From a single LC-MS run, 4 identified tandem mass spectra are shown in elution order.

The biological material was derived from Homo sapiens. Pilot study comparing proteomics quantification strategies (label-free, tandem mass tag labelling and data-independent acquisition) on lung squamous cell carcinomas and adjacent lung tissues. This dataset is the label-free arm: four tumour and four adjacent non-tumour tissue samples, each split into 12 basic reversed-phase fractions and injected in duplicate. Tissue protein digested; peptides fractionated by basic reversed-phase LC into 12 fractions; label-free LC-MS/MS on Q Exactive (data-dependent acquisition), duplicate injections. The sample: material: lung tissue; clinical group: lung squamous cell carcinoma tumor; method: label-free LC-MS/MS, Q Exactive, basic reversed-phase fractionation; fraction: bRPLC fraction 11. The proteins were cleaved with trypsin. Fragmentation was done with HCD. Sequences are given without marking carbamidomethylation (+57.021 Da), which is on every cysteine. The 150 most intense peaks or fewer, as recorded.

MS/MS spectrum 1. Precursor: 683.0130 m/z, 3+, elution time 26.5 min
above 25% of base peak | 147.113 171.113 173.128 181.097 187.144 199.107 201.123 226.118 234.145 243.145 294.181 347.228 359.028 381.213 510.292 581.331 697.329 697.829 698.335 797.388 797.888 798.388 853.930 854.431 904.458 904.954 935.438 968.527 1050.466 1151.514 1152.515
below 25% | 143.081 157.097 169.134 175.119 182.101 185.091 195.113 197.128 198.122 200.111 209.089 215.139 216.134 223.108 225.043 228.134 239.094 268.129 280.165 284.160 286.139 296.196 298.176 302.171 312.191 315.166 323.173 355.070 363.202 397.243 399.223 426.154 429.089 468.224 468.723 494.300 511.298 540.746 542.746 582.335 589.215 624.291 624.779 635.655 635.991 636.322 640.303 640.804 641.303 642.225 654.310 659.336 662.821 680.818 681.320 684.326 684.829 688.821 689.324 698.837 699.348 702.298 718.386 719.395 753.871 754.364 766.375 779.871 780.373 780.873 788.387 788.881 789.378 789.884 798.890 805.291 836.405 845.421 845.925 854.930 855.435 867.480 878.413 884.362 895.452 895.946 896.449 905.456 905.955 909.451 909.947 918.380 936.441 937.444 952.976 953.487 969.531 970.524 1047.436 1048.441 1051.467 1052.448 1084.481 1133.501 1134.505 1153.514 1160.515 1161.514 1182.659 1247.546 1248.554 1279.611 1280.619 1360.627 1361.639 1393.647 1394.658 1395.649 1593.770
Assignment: (carb)-VPTISINKTDGCHAYLSK (firm)
Monoisotopic mass: 2046.0204 Da
Protein match: Adenylyl cyclase-associated protein 1 (CAP1, Q01518)
Marked peaks:
  234.145 y2
  797.388 y14(2+)
  797.888 y14(2+) 13C
  1151.514 y10
  904.954 y16(2+) 13C
  854.431 y15(2+) 13C
  935.438 y8
  347.228 y3
  853.930 y15(2+)
  1152.515 y10 13C
  510.292 y4
  294.181 internal PTI-H2O
  1050.466 y9
  798.388 y14(2+) 13C2
  147.113 y1
  904.458 y16(2+)
  697.329 y12(2+)
  697.829 y12(2+) 13C
  581.331 y5
  698.335 y12(2+) 13C2
  399.223 internal PTIS
  718.386 y6
  1393.647 y12
  635.991 y17(3+) 13C
  905.456 y16(2+) 13C2
  854.930 y15(2+) 13C2
  216.134 y2-H2O
  936.441 y8 13C
  1051.467 y9 13C
  636.322 y17(3+) 13C2
  1394.658 y12 13C
  635.655 y17(3+)
  640.303 y11(2+)
  788.881 y14-NH3(2+)
  468.224 y8(2+)
  698.837 y12(2+) 13C3
  753.871 y13(2+)
  1279.611 y11
  640.804 y11(2+) 13C
  143.081 b1
  284.160 internal TIS-H2O
  1153.514 y10 13C2
  302.171 internal TIS
  312.191 internal PTI
  789.378 y14-NH3(2+) 13C
  688.821 y12-NH3(2+)
  1280.619 y11 13C
  788.387 y14-H2O(2+)
  511.298 y4 13C
  315.166 internal SIN
  845.421 y15-NH3(2+)
  896.449 y16-H2O(2+) 13C2
  798.890 y14(2+) 13C3
  1133.501 y10-H2O
  937.444 y8 13C2
  895.946 y16-H2O(2+) 13C
  895.452 y16-H2O(2+)
  689.324 y12-NH3(2+) 13C
  582.335 y5 13C
  323.173 b3-H2O
  905.955 y16(2+) 13C3
  952.976 y17(2+)
  468.723 y8(2+) 13C
  719.395 y6 13C
  641.303 y11(2+) 13C2
  845.925 y15-NH3(2+) 13C
  789.884 y14-NH3(2+) 13C2
  426.154 internal GCHA
  1593.770 y14
  878.413 y7
  855.435 y15(2+) 13C3
  1134.505 y10-H2O 13C

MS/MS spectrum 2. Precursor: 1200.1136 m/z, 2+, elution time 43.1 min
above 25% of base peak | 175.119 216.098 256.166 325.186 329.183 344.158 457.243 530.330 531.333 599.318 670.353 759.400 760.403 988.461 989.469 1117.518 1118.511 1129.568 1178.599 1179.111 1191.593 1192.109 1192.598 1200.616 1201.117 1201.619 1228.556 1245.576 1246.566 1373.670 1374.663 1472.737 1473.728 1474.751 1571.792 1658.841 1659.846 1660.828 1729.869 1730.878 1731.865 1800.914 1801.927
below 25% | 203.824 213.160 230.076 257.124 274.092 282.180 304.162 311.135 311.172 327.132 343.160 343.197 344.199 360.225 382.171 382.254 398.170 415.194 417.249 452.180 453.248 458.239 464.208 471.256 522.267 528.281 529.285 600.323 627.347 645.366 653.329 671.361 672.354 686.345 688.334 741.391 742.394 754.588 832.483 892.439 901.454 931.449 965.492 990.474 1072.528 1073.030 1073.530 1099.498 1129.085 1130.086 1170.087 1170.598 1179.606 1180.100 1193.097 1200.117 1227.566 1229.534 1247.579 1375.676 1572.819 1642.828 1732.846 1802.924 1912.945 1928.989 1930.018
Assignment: (carb)-VLSQQAASVVKQEGGDNDLIER (firm)
Monoisotopic mass: 2398.2088 Da
Protein match: Adenylosuccinate lyase (ADSL, P30566)
Marked peaks:
  759.400 y6
  1472.737 y13
  1373.670 y12
  530.330 y4
  1374.663 y12 13C
  988.461 y9
  670.353 b6
  256.166 b2
  175.119 y1
  1658.841 y15
  1730.878 y16 13C
  1245.576 y11
  599.318 b5
  1729.869 y16
  1117.518 y10
  1659.846 y15 13C
  1801.927 y17 13C
  989.469 y9 13C
  1800.914 y17
  1228.556 y11-NH3
  760.403 y6 13C
  344.158 internal SQQ
  329.183 internal LSQ
  325.186 b3-H2O
  1191.593 prec-NH3(2+)
  457.243 internal LSQQ
  531.333 y4 13C
  216.098 internal SQ
  1571.792 y14
  1802.924 y17 13C2
  304.162 y2
  931.449 y8
  671.361 b6 13C
  741.391 b7
  343.197 b3
  415.194 internal SQQA
  1375.676 y12 13C2
  471.256 b4
  1200.117 prec(2+)
  1129.085 y21(2+)
  311.172 internal LSQ-H2O
  653.329 b6-NH3
  1099.498 y10-H2O
  257.124 internal QQ
  453.248 b4-H2O
  600.323 b5 13C
  742.394 b7 13C
  1227.566 y11-H2O
  417.249 y3
  990.474 y9 13C2
  1928.989 y18
  627.347 y5-H2O
  344.199 b3 13C
  1072.528 y20(2+)
  892.439 y17-NH3(2+)
  645.366 y5
  230.076 internal DN
  343.160 internal NDL

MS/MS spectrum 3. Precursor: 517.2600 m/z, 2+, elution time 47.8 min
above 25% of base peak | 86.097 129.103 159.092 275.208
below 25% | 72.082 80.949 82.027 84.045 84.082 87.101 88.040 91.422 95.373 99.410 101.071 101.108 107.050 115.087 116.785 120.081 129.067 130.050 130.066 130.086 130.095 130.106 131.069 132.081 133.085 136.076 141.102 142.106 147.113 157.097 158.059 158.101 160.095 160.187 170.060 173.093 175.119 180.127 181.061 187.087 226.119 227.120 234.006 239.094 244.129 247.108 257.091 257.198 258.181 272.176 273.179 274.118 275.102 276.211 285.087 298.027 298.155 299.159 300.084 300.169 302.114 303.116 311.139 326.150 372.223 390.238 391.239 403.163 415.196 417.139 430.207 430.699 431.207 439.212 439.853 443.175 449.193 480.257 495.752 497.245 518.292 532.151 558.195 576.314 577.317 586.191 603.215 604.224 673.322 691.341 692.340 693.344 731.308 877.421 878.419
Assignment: (carb)-LWDWDKK (firm)
Monoisotopic mass: 1032.5029 Da
Protein match: Coatomer subunit beta' (COPB2, P35606)
Marked peaks:
  129.103 a1
  86.097 imm. L/I
  159.092 imm. W
  275.208 y2
  691.341 y5
  84.082 imm. K-NH3
  576.314 y4
  302.114 internal WD
  147.113 y1
  157.097 b1
  877.421 y6
  244.129 internal DK
  130.086 y1-NH3
  878.419 y6 13C
  692.340 y5 13C
  390.238 y3
  577.317 y4 13C
  257.198 y2-H2O
  160.095 imm. W 13C
  274.118 internal WD-CO
  276.211 y2 13C
  87.101 imm. L/I 13C
  417.139 internal DWD
  258.181 y2-NH3
  430.207 a3
  372.223 y3-H2O
  693.344 y5 13C2
  430.699 y6-NH3(2+)
  391.239 y3 13C
  439.212 y6(2+)
  101.108 imm. K
  303.116 internal WD 13C
  88.040 imm. D
  431.207 a3 13C
  158.101 b1 13C

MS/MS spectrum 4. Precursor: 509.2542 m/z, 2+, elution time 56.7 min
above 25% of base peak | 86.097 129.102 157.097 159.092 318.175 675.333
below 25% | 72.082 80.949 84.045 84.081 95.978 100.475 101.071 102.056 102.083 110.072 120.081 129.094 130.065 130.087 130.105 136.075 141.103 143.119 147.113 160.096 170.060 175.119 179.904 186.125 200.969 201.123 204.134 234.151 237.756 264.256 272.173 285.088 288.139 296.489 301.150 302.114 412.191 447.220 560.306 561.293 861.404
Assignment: (carb)-LWDLENGK (firm)
Monoisotopic mass: 1016.4927 Da
Protein match: Superkiller complex protein 8 (SKIC8, Q9GZS3)
Marked peaks:
  86.097 imm. L/I
  129.102 a1
  159.092 imm. W
  318.175 y3
  675.333 y6
  157.097 b1
  84.081 imm. K-NH3
  204.134 y2
  130.087 y1-NH3
  861.404 y7
  301.150 y3-NH3
  147.113 y1
  560.306 y5
  84.045 imm. E-H2O
  302.114 internal WD
  447.220 y4
  130.105 a1 13C
  102.056 imm. E
  186.125 y2-H2O
  160.096 imm. W 13C